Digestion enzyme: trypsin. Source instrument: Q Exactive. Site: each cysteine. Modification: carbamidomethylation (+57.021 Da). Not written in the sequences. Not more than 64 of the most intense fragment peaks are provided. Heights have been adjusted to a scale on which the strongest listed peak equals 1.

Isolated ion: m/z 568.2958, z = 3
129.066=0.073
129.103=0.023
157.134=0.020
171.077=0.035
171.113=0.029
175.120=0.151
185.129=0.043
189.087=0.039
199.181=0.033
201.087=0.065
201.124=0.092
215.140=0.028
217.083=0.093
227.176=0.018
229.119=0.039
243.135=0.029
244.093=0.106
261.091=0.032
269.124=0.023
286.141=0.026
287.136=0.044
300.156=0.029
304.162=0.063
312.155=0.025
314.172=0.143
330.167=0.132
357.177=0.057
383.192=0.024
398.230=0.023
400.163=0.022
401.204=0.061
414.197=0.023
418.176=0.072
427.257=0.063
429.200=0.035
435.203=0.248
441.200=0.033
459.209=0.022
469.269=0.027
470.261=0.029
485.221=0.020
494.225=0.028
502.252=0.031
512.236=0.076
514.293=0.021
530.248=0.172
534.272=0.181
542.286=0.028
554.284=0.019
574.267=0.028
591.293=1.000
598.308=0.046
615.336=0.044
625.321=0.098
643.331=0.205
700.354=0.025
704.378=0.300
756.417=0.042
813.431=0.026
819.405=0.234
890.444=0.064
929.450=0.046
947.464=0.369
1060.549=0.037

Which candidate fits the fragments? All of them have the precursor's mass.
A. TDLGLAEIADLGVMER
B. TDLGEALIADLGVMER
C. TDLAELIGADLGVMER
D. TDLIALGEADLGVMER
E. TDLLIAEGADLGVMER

Best fit: C

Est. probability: 0.99
Ions assigned:
- 175.120: y1+
- 304.162: y2+
- 435.203: y3+
- 534.272: y4+
- 591.293: y5+
- 704.378: y6+
- 819.405: y7+
- 890.444: y8+
- 947.464: y9+
- 1060.549: y10+
- 217.083: b2+
- 330.167: b3+
- 401.204: b4+
- 530.248: b5+
- 643.331: b6+
- 756.417: b7+
- 813.431: b8+
- 287.136: y2-NH3+
- 418.176: y3-NH3+
- 574.267: y5-NH3+
- 929.450: y9-H2O+
- 312.155: b3-H2O+
- 383.192: b4-H2O+
- 512.236: b5-H2O+
- 625.321: b6-H2O+
- 189.087: a2+
- 502.252: a5+
- 615.336: a6+
- 129.066: internal GA
- 157.134: internal LA-CO
- 171.113: internal IG
- 185.129: internal LA
- 199.181: internal LI-CO
- 201.087: internal AE
- 201.124: internal DL-CO
- 215.140: internal EL-CO
- 227.176: internal LI
- 229.119: internal DL
- 243.135: internal EL
- 244.093: internal GAD
- 261.091: internal ME
- 286.141: internal DLG
- 300.156: internal DLA
- 314.172: internal LAE
- 357.177: internal IGAD
- 427.257: internal LAEL
- 429.200: internal DLAE